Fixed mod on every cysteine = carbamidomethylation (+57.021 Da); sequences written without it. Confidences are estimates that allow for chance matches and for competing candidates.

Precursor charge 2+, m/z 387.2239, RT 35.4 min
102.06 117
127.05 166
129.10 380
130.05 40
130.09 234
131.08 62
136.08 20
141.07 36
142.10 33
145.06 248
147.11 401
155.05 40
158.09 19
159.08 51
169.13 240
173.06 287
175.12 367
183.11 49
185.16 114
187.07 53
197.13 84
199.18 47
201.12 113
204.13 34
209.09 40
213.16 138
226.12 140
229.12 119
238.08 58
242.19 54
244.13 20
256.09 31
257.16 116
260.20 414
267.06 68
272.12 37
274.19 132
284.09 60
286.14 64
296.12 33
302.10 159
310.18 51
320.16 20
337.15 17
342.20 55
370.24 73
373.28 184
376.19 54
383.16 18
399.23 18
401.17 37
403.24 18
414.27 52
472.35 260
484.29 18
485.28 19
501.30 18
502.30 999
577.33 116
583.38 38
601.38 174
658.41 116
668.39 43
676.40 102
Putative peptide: DGEVILK
Confidence: high, 99%
Other possibilities: none
PTMs: none
Error: +0.2 ppm
Matched intensity: 41%
Backbone bonds with an ion: 5 of 6
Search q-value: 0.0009
Protein match: Stage V sporulation protein T (spoVT, Q180Z9)
Species: Clostridioides difficile
Measured neutral mass: 772.433 Da
Residues whose order the peaks leave open: D1-G2
What each peak is:
y2 260.20
y1 147.11
y1-H2O 129.10
b2 173.06
y4 472.35
a2 145.06
y1-NH3 130.09
y3 373.28
b3 302.10
imm E 102.06
internal-GEV 286.14
b3-H2O 284.09
internal-EVI 342.20
y2-H2O 242.19
b2-H2O 155.05
y5-H2O 583.38
b4 401.17
internal-GEVI 399.23
b4-H2O 383.16

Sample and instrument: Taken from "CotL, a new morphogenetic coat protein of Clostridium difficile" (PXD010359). The sample was prepared from Clostridioides difficile 630. Recorded for this sample: strain: 630; material: spores; extract: total spore proteins, urea 8 M. Digestion was done with trypsin. Peptides were fragmented with HCD and the spectra were recorded on Q Exactive HF.